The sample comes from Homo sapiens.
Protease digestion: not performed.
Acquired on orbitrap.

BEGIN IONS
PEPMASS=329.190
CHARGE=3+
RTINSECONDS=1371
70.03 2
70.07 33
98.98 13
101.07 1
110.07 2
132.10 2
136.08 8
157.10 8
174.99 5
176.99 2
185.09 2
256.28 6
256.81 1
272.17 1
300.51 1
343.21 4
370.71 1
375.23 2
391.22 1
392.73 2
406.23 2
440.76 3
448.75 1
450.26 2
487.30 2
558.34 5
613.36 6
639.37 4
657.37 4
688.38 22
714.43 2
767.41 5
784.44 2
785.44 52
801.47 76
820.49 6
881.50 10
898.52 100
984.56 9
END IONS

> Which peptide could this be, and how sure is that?
SPSRAARQL (confident, 99%)

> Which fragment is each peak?
70.07 is P immonium; 101.07 is Q immonium; 132.10 is y(1); 157.10 is a(2); 185.09 is b(2); 392.73 is y(7)-NH3^2+; 440.76 is y(8)-H2O^2+; 487.30 is y(4); 558.34 is y(5); 639.37 is internal PSRAAR; 714.43 is y(6); 784.44 is y(7)-NH3; 801.47 is y(7); 881.50 is y(8)-NH3; 898.52 is y(8)